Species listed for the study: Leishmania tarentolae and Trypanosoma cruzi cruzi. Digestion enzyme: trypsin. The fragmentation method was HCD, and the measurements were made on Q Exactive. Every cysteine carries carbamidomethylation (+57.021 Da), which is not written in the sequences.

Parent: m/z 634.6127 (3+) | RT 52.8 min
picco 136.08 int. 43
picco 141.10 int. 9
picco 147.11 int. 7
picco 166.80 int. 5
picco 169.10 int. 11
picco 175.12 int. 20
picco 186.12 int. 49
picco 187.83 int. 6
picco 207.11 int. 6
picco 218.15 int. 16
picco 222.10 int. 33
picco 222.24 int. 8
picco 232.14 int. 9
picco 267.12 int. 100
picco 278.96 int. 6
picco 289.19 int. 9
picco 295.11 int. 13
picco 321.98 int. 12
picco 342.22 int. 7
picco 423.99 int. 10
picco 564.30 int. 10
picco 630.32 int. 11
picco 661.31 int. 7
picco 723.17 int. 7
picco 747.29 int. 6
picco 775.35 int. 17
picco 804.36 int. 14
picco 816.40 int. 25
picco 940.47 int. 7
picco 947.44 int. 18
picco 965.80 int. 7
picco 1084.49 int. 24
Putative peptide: MYADSIHHMGAN[Ammonia-loss]GSGTAAK
ID confidence: outside chance
Other possibilities: none in contention
Neutral mass: 1900.816 Da
Annotated peaks: imm(Y) 136.08; y1 147.11; y2 218.15; a2 267.12; y3 289.19; b2 295.11; y17^2 804.36; y10 816.40; y11 947.44; y12 1084.49